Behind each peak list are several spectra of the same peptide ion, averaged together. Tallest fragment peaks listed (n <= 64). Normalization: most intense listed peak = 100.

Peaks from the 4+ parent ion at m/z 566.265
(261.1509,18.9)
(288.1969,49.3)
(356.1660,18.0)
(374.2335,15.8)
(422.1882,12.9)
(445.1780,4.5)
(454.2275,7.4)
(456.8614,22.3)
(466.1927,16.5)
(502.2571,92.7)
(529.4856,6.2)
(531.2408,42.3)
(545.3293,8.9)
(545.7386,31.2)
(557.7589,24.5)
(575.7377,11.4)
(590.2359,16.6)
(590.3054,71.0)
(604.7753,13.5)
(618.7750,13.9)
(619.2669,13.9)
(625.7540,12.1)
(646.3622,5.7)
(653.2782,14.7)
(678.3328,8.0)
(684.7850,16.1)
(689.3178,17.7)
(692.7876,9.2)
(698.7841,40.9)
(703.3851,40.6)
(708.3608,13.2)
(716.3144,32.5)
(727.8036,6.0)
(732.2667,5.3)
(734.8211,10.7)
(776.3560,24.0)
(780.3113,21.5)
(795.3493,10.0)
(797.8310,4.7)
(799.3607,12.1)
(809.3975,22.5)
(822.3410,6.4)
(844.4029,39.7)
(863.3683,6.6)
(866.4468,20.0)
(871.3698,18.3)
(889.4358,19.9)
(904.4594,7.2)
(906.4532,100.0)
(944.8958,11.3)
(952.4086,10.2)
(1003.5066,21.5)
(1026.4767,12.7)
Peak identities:
261.1509,y2
356.1660,b3
374.2335,y3
466.1927,b12+++
529.4856,y18++++
590.3054,y5
618.7750,b11++
619.2669,b11++ isotope
698.7841,b12++
703.3851,y6
780.3113,b13++
799.3607,y13++
866.4468,y7
871.3698,b15-H2O++
944.8958,b16++
952.4086,b9
1026.4767,y8
Candidate: FAHATHETGHFC(+57.02)YISEINK (prob. 99%)
Formula: C101H144N28O30S; Intensity explained: 33%; Bonds covered: 10 of 18; Source protein: Endochitinase B (CHIB, P29023); Residues: 139-157; Order not shown by the fragments: A2-H3, A4-H6, E7-G9, H10-F11, S15-E16, N18-K19

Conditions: Species of origin: Zea mays. Fragmentation method: CID.